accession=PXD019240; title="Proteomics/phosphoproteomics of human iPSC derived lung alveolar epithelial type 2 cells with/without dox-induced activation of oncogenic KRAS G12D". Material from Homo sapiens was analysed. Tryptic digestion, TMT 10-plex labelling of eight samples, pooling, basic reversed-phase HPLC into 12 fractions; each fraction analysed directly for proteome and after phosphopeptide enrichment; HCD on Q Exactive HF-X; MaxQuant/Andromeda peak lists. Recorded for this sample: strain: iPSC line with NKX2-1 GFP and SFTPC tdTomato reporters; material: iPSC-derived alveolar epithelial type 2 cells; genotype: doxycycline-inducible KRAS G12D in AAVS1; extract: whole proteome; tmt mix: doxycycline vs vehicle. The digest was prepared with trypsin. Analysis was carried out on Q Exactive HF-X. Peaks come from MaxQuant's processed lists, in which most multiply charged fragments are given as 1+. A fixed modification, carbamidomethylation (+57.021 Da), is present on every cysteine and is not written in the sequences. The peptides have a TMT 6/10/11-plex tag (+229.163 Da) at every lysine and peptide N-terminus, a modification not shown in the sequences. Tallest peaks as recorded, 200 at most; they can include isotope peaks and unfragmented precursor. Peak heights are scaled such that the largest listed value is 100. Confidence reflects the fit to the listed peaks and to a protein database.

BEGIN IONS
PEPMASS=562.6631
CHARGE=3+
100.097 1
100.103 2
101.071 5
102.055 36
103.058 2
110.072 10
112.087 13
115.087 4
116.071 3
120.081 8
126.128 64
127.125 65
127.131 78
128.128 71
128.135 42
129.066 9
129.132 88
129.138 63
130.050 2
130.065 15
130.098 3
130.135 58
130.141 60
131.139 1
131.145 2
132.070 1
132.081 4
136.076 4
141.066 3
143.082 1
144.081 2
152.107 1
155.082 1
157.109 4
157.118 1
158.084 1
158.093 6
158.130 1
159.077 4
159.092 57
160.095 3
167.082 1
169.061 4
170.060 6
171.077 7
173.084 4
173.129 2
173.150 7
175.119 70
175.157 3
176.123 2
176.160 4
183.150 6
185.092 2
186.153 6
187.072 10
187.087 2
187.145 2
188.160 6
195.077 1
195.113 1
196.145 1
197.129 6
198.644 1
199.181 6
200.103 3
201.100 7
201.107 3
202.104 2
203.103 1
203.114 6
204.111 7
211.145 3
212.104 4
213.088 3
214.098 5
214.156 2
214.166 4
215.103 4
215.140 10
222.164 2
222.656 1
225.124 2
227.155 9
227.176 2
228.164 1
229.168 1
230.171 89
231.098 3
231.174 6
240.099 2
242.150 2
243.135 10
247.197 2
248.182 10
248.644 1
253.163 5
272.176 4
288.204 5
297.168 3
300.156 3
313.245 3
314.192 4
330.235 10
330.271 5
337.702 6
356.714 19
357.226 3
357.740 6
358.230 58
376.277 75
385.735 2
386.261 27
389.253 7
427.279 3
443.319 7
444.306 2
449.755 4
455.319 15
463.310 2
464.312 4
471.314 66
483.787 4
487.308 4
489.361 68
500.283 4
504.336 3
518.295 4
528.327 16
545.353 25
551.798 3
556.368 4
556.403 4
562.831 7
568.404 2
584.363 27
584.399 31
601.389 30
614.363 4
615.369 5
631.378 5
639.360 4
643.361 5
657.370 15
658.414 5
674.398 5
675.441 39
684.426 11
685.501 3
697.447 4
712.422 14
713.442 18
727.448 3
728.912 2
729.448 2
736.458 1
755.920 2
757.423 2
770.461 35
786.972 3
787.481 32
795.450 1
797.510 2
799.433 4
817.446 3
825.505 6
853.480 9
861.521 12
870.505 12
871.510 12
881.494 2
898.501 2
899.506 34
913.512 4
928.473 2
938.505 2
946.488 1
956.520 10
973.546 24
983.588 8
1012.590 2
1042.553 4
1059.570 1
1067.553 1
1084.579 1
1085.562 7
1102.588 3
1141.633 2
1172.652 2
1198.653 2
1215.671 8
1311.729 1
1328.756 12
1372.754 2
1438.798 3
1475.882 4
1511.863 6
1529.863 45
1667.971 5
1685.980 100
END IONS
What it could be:
#1 QLLEGELETLRR, probability 0.99
Formula: C70[13C]4H129N20[15N]O23
Mass error: -0.0 ppm
Share of listed intensity explained: 60%
Taxon: Homo sapiens
Measured neutral mass: 1684.967 Da
Residues whose order the peaks leave open: L10-R11
Fragment assignments: y1 (175.119), y3 (444.306), y3^2 (222.656), y4 (545.353), y5 (674.398), y5^2 (337.702), y6 (787.481), y8 (973.546), y9 (1102.588), y9^2 (551.798), y10 (1215.671), y11 (1328.756), b1 (358.230), b2 (471.314), b3 (584.399), b4 (713.442), b5 (770.461), b6 (899.506), b7 (1012.590), b8 (1141.633), b11 (1511.863), y1-18 (157.109), y1-17 (158.093), y2-17 (314.192), y3-17 (427.279), y4-17 (528.327), y5-17 (657.370), y6-17^2 (385.735), y7-18^2 (449.755), y8-17 (956.520), y9-18 (1084.579), y9-17 (1085.562), y10-17 (1198.653), y11-17 (1311.729), b6-18 (881.494), a1 (330.235), a2 (443.319), a3 (556.403), a6 (871.510), prec (1685.980), int(LEG) (300.156), int(ETLR) (500.283), immonium Q (101.071), immonium E (102.055), immonium R-17 (112.087), tag ion (230.171), reporter (126.128), reporter (127.125), reporter (127.131), reporter (128.128), reporter (128.135), reporter (129.132), reporter (129.138), reporter (130.135), reporter (130.141), reporter (131.139), reporter (131.145), immonium E+i (103.058), y1+i (176.123), tag ion+i (231.174)